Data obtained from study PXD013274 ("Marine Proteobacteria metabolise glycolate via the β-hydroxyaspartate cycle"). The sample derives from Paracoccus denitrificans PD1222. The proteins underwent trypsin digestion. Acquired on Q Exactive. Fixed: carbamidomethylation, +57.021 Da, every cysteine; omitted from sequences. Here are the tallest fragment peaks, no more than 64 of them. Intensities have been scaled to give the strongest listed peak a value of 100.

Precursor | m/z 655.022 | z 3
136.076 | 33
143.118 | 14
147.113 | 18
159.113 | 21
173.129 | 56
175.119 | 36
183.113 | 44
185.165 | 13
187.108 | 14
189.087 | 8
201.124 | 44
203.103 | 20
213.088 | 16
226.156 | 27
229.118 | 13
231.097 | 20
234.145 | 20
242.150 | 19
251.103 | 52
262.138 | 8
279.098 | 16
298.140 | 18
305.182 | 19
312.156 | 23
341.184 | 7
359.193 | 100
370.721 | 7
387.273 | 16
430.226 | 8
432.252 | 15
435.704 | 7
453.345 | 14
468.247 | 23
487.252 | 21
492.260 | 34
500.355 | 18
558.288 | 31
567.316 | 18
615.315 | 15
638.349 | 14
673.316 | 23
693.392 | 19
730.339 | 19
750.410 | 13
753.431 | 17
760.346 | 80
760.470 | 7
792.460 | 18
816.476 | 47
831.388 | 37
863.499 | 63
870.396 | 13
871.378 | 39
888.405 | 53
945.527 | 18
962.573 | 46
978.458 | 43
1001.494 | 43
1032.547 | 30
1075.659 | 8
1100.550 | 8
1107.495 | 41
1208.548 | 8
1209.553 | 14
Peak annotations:
147.113,y1 +K
262.138,y2 +D
359.193,y3 +P
430.226,y4 +A
487.252,y5 +G
558.288,y6 +A
673.316,y7 +D
760.346,y8 +S
888.405,y9 +Q
1001.494,y10 +L
1100.550,y11 +V
226.156,b2 +PK
693.392,b7
792.460,b8 +V
863.499,b9 +A
432.252,b9^2
962.573,b10 +V
1075.659,b11 +L
341.184,y3-H2O
870.396,y9-H2O
871.378,y9-NH3
435.704,y9-H2O^2
945.527,b10-NH3
213.088,int PD
242.150,int LQ
298.140,int PAE
468.247,int PAELG
567.316,int PAELGV
Shortlist: {"PKPAELGVAVLQSDAGAPDK": "high"}
Chemical formula: C86H143N23O29
Explained intensity: 47%
Cleavages seen: 14 of 19
Protein's organism: Paracoccus denitrificans
Neutral mass: 1962.044 Da